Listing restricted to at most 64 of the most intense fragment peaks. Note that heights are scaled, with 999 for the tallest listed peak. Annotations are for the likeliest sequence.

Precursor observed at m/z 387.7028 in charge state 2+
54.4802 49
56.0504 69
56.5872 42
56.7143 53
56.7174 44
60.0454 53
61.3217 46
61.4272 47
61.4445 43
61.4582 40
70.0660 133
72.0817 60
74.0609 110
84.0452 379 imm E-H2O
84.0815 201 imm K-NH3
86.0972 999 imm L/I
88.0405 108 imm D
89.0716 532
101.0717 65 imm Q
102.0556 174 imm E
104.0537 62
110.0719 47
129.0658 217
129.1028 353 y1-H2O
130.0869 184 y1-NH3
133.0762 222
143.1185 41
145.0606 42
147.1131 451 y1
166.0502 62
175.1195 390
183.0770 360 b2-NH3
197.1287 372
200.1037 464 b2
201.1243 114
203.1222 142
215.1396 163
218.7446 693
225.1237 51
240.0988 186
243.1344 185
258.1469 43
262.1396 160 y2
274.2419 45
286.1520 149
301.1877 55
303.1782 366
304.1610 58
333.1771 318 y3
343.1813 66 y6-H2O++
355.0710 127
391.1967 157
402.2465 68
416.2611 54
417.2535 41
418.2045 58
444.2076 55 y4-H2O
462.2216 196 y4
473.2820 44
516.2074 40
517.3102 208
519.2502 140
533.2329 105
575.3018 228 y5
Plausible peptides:
1) AQIEADK [confident, 98%]
PTMs: none
Monoisotopic mass: 773.3919 Da
Explained intensity: 44%
Cleavages seen: 5 of 6
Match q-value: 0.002
Measured neutral mass: 773.391 Da
Order not shown by the fragments: A1-Q2

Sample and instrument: Sample species: Drosophila melanogaster. Sample details: material: flight muscle. Digest: trypsin. Acquired on Q Exactive HF with HCD.